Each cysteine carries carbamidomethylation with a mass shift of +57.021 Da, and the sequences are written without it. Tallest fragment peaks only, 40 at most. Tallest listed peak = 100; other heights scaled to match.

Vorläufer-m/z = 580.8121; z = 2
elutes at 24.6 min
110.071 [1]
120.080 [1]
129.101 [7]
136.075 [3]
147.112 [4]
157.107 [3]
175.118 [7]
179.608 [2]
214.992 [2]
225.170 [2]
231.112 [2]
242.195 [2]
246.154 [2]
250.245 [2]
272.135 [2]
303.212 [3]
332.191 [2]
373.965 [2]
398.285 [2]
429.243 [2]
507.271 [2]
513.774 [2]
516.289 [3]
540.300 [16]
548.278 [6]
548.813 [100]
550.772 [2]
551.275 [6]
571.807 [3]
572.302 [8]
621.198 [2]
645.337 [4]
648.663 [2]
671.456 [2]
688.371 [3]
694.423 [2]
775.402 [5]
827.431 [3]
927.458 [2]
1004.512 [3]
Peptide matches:
1. RLM[Oxidation]VEINNR	0.90
PTMs: oxidation on M3
Calculated monoisotopic mass: 1159.6132 Da
Precursor mass error: -3.0 ppm
Explained intensity: 62%
Bonds covered: 4 of 8
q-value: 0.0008
Protein match: UvrABC system protein A (Fjoh_2429, A5FH69)
Residues: 449-457
Ions assigned:
157.107: y1-18
175.118: y1
242.195: a2
272.135: y2-17
516.289: b4
548.813: parent-64(2+)
571.807: parent-18(2+)
572.302: parent-17(2+)
645.337: b5
694.423: b6-64
827.431: y7-64
1004.512: y8

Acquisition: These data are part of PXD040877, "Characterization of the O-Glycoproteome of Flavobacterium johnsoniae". The sample was prepared from Flavobacterium johnsoniae UW101. Recorded for this sample: strain: UW101; extract: SDS-PAGE gel bands, trypsin digest. The digestion used trypsin. Run on Orbitrap Fusion Lumos.